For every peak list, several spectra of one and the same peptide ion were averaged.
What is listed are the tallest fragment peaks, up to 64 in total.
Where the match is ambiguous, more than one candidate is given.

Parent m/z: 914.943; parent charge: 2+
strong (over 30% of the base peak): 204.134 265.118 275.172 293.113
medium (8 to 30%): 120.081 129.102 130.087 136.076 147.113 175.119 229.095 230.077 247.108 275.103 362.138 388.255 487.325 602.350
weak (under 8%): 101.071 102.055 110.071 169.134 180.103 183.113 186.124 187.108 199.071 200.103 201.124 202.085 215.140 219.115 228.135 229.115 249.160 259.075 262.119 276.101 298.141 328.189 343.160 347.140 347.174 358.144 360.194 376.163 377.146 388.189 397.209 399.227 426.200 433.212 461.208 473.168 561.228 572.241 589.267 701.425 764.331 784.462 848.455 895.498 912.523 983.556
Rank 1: EYIN[Deamidated]NFAQM[Oxidation]VDVLAGK - about even, 60% / EYINN[Deamidated]FAQM[Oxidation]VDVLAGK - about even, 40%
Peak annotations for the first candidate: {"101.071": "immonium Q", "102.055": "a1", "120.081": "immonium F", "129.102": "y1-H2O", "130.087": "y1-NH3", "136.076": "immonium Y", "147.113": "y1", "186.124": "y2-H2O", "187.108": "y2-NH3", "200.103": "internal-AQ", "201.124": "internal-IN[Deamidated]-CO", "202.085": "internal-N[Deamidated]N-CO", "204.134": "y2", "219.115": "internal-FA", "229.115": "internal-IN[Deamidated]", "230.077": "internal-N[Deamidated]N", "247.108": "internal-M[Oxidation]V", "262.119": "internal-NF", "265.118": "a2", "275.103": "b2-H2O", "275.172": "y3", "276.101": "internal-QM[Oxidation]", "293.113": "b2", "328.189": "internal-DVL", "343.160": "internal-IN[Deamidated]N", "347.140": "internal-AQM[Oxidation]", "347.174": "internal-FAQ", "362.138": "internal-M[Oxidation]VD", "377.146": "internal-N[Deamidated]NF", "388.189": "b3-H2O", "388.255": "y4", "399.227": "internal-DVLA", "461.208": "internal-NFAQ", "487.325": "y5", "602.350": "y6", "701.425": "y7", "764.331": "b6-H2O", "784.462": "y8-CH4SO", "848.455": "y8", "912.523": "y9-CH4SO", "983.556": "y10-CH4SO"}

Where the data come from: Sample: Escherichia coli. Frag. method: HCD.